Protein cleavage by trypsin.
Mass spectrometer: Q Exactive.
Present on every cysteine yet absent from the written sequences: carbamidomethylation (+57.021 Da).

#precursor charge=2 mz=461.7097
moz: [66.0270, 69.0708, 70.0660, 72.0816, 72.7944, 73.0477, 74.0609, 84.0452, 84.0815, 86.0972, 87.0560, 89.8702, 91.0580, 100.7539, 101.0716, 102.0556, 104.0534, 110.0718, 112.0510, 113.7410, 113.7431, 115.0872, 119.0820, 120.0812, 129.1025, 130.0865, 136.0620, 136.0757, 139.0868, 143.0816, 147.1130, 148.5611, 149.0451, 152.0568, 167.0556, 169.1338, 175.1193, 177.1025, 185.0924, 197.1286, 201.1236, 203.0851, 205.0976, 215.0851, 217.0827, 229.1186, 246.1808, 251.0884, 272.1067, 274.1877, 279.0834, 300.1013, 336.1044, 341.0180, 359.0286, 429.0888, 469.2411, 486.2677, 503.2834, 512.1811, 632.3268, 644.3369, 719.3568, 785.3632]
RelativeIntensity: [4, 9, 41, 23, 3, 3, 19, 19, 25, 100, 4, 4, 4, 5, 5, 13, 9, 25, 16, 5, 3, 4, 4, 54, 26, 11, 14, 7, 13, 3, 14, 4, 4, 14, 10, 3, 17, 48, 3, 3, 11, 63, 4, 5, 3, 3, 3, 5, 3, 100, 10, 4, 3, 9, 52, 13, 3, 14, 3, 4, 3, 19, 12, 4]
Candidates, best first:
1) M[Oxidation]MGTPDVR: 75%
2) MM[Oxidation]GTPDVR: 25%
Peak assignments for the leading candidate:
70.0660,immonium P
72.0816,immonium V
74.0609,immonium T
104.0534,immonium M
175.1193,y1
215.0851,b2-CH4SO
251.0884,a2
272.1067,b3-CH4SO
274.1877,y2
279.0834,b2
336.1044,b3
469.2411,y4-NH3
486.2677,y4
644.3369,y6